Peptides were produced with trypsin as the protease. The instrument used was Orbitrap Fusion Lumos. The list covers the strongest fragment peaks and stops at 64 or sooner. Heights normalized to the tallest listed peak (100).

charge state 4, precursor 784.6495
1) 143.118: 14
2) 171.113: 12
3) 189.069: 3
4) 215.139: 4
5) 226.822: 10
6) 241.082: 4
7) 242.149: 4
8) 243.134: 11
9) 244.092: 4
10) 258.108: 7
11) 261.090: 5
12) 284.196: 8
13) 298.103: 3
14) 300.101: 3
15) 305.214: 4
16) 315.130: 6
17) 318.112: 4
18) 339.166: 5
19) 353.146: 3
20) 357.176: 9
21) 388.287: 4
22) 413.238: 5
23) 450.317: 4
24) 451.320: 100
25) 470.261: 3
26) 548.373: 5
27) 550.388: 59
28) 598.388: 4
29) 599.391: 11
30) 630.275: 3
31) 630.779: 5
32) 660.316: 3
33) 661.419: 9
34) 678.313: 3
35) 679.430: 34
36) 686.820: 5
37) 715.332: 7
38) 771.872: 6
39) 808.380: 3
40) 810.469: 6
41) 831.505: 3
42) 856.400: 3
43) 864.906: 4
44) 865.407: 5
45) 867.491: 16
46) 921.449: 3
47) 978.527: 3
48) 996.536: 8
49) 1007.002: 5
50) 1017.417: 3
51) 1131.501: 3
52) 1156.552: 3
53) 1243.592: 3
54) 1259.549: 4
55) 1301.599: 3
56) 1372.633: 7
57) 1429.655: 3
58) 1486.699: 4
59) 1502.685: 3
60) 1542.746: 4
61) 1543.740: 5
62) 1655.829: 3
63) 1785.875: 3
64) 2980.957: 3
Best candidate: AVIESENSAERDQLLENLQEGMEVK(+304.21)
Match probability: 99%
Mods: a TMTpro tag on K25; Precursor error: -1.2 ppm; Explained intensity: 74%; Bond coverage: 13 of 24
Marked peaks:
1) 143.118: 14 [a2]
2) 171.113: 12 [b2]
3) 189.069: 3 [internal GM]
4) 215.139: 4 [internal IE-CO]
5) 226.822: 10 [?]
6) 241.082: 4 [?]
7) 242.149: 4 [internal QL]
8) 243.134: 11 [internal IE]
9) 244.092: 4 [internal EN]
10) 258.108: 7 [internal QE]
11) 261.090: 5 [internal ME]
12) 284.196: 8 [b3]
13) 298.103: 3 [?]
14) 300.101: 3 [internal EGM-H2O]
15) 305.214: 4 [cleaved tag]
16) 315.130: 6 [internal QEG]
17) 318.112: 4 [internal EGM]
18) 339.166: 5 [?]
19) 353.146: 3 [?]
20) 357.176: 9 [internal DQL]
21) 388.287: 4 [?]
22) 413.238: 5 [b4]
23) 450.317: 4 [?]
24) 451.320: 100 [y1]
25) 470.261: 3 [internal DQLL]
26) 548.373: 5 [?]
27) 550.388: 59 [y2]
28) 598.388: 4 [?]
29) 599.391: 11 [?]
30) 630.275: 3 [?]
31) 630.779: 5 [?]
32) 660.316: 3 [?]
33) 661.419: 9 [y3-H2O]
34) 678.313: 3 [?]
35) 679.430: 34 [y3]
36) 686.820: 5 [?]
37) 715.332: 7 [b13++]
38) 771.872: 6 [b14++]
39) 808.380: 3 [?]
40) 810.469: 6 [y4]
41) 831.505: 3 [?]
42) 856.400: 3 [?]
43) 864.906: 4 [?]
44) 865.407: 5 [?]
45) 867.491: 16 [y5]
46) 921.449: 3 [?]
47) 978.527: 3 [y6-H2O]
48) 996.536: 8 [y6]
49) 1007.002: 5 [?]
50) 1017.417: 3 [?]
51) 1131.501: 3 [?]
52) 1156.552: 3 [?]
53) 1243.592: 3 [?]
54) 1259.549: 4 [?]
55) 1301.599: 3 [b12]
56) 1372.633: 7 [?]
57) 1429.655: 3 [b13]
58) 1486.699: 4 [?]
59) 1502.685: 3 [?]
60) 1542.746: 4 [b14]
61) 1543.740: 5 [b14 iso1]
62) 1655.829: 3 [b15]
63) 1785.875: 3 [?]
64) 2980.957: 3 [?]